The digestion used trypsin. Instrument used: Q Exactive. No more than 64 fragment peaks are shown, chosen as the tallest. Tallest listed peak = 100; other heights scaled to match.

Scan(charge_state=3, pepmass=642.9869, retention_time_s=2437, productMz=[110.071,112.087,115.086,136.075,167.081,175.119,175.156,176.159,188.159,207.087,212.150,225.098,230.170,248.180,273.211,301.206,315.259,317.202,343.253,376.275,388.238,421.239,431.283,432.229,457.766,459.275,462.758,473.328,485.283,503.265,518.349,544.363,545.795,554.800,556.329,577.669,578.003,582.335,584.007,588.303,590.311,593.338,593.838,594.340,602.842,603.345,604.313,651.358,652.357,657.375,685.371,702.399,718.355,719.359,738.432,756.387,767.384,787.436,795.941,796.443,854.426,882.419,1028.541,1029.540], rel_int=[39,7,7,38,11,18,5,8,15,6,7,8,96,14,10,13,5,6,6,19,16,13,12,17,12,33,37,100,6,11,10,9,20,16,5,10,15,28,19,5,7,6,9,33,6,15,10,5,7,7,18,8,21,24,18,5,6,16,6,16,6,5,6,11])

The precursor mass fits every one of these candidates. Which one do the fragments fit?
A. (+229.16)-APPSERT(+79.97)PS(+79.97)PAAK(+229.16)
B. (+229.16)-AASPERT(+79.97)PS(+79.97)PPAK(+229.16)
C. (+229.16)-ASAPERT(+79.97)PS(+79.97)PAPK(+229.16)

Candidate C.

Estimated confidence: very strong, 99%
Explained peaks: 376.275 -> y1; 473.328 -> y2; 544.363 -> y3; 301.206 -> b1; 388.238 -> b2; 459.275 -> b3; 556.329 -> b4; 685.371 -> b5; 421.239 -> b6++; 462.758 -> b7-H3PO4++; 273.211 -> a1; 431.283 -> a3; 657.375 -> a5; 112.087 -> imm(R-NH3); 230.170 -> cleaved tag